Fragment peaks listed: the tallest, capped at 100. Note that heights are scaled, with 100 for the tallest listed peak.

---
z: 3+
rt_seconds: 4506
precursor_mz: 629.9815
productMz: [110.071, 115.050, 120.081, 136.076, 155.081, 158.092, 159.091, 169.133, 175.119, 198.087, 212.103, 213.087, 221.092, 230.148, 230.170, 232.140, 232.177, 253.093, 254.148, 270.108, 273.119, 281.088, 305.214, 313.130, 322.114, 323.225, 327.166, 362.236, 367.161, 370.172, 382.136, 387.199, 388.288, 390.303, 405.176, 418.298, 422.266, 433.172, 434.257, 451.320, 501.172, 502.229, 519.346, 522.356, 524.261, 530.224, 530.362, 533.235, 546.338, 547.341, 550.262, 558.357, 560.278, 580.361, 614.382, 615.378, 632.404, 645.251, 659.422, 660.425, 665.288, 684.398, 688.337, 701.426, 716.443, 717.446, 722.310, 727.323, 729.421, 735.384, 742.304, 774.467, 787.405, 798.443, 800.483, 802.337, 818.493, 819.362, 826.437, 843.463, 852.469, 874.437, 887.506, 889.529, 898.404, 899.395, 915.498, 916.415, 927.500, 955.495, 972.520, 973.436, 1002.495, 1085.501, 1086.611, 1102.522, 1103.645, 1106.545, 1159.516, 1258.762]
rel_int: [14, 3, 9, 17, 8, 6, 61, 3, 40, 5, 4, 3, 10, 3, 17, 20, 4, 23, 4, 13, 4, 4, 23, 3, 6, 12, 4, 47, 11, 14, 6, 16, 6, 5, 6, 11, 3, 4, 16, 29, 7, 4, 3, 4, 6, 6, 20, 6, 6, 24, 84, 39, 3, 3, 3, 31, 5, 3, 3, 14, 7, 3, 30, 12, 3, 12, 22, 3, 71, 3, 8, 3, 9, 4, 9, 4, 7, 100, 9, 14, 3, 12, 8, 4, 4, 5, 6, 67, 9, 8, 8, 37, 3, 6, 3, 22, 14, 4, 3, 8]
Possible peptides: {"(tmtpro)-GPVGNWGPPGDYPDR": "99%"}
Formula: C79[13C]7H123N21[15N]2O25
Cleavages seen: 12 of 14
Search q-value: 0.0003
From protein: Protein PRRC2A (Prrc2a, Q7TSC1)
Location: 416-430
Neutral mass: 1886.923 Da
Ion assignments:
| m/z | ion |
|---|---|
| 136.076 | imm Y |
| 155.081 | internal GP |
| 158.092 | y1-NH3 |
| 159.091 | imm W |
| 175.119 | y1 |
| 213.087 | internal PD |
| 254.148 | internal PVG |
| 270.108 | internal PGD |
| 273.119 | y2-NH3 |
| 305.214 | intact tag |
| 362.236 | b1 |
| 367.161 | internal PPGD |
| 370.172 | y3-NH3 |
| 387.199 | y3 |
| 433.172 | internal PGDY |
| 530.224 | internal PPGDY |
| 530.362 | a3 |
| 533.235 | y4-NH3 |
| 550.262 | y4 |
| 558.357 | b3 |
| 615.378 | b4 |
| 645.251 | internal PGDYPD |
| 665.288 | y5 |
| 701.426 | a5 |
| 722.310 | y6 |
| 729.421 | b5 |
| 802.337 | y7-NH3 |
| 819.362 | y7 |
| 887.506 | a6 |
| 898.404 | y8-H2O |
| 899.395 | y8-NH3 |
| 915.498 | b6 |
| 916.415 | y8 |
| 955.495 | b7-NH3 |
| 972.520 | b7 |
| 973.436 | y9 |
| 1159.516 | y10 |

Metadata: The sample under study is from Mus musculus. The sample: material: chondrocytes; extract: total protein (unenriched); fraction: 01. The enzyme used for digestion was trypsin. MS/MS acquired on Orbitrap Fusion Lumos.